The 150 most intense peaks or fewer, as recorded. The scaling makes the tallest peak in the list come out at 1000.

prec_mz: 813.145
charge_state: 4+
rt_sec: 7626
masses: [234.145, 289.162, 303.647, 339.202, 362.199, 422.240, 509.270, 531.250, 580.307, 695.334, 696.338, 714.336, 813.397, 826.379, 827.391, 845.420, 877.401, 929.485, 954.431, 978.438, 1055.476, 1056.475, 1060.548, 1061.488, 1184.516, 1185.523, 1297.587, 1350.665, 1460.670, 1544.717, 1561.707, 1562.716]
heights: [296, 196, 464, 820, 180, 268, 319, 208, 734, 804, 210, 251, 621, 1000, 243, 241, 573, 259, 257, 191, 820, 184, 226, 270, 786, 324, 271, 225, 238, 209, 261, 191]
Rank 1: AQDGKDVYTTLSAPIQTYLETQMDAFQSK
Est. probability: 99%
Modifications: none | Explained intensity: 79% | Cleavages seen: 16 of 28 | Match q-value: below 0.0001 | Source protein: Penicillin-binding protein PBP2X (pbp2x, A0AAX1K0V7) | Taxon: Streptococcus mutans | Neutral mass: 3248.551 Da | Order not shown by the fragments: A1-V7, T10-A13, P14-Q16, S28-K29
Ion assignments:
y2	234.145
int(PIQ)	339.202
y3	362.199
y4	509.270
b10-H2O^2	531.250
y5	580.307
y6	695.334
y6 13C	696.338
b7	714.336
y7	826.379
b8	877.401
y8	954.431
b9	978.438
y9	1055.476
y9 13C	1056.475
b10-H2O	1061.488
y10	1184.516
y10 13C	1185.523
y11	1297.587
b13	1350.665
y12	1460.670
y13-NH3	1544.717
y13	1561.707
y13 13C	1562.716

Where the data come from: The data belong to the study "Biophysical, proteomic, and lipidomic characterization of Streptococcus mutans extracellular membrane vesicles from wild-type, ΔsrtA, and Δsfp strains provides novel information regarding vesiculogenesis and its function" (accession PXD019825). The biological material was derived from Streptococcus mutans serotype C. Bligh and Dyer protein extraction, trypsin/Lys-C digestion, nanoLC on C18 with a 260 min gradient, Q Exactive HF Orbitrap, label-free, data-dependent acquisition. Conditions of this sample: material: cytoplasmic membrane; medium: Terleckyj defined medium; genotype: srtA deletion. The protease here was trypsin. MS instrument: Q Exactive HF.